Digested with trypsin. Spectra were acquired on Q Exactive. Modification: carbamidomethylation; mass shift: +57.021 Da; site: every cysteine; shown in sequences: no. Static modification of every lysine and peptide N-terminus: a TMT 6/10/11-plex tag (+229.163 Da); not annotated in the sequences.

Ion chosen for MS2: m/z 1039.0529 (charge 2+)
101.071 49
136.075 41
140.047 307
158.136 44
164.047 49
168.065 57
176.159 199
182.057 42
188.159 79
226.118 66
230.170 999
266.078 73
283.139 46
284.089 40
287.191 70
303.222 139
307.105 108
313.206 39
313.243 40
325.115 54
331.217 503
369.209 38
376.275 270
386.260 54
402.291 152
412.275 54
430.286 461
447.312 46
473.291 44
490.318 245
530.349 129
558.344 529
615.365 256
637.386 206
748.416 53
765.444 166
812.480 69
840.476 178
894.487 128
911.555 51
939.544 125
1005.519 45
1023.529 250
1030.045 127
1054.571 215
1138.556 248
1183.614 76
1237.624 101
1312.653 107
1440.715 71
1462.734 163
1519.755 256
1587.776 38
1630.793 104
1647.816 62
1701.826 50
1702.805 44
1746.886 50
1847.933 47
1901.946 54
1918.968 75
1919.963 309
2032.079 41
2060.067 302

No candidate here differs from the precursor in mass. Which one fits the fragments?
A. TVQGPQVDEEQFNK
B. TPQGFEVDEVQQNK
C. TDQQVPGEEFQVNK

Final answer: A, TVQGPQVDEEQFNK. The counts of b and y ions that match are 24 for A, 6 for B and 6 for C.

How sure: 0.99
What each peak is: 376.275 y1 | 490.318 y2 | 637.386 y3 | 765.444 y4 | 894.487 y5 | 1023.529 y6 | 1138.556 y7 | 1237.624 y8 | 1462.734 y10 | 1519.755 y11 | 1647.816 y12 | 1746.886 y13 | 331.217 b1 | 430.286 b2 | 558.344 b3 | 615.365 b4 | 840.476 b6 | 939.544 b7 | 1054.571 b8 | 1183.614 b9 | 1312.653 b10 | 1440.715 b11 | 1587.776 b12 | 1701.826 b13 | 473.291 y2-NH3 | 748.416 y4-NH3 | 1005.519 y6-H2O | 1630.793 y12-NH3 | 412.275 b2-H2O | 303.222 a1 | 402.291 a2 | 530.349 a3 | 812.480 a6 | 911.555 a7 | 1030.045 prec-H2O 2+ | 226.118 PQ internal | 283.139 QGP internal | 101.071 Imm-Q | 230.170 cleaved tag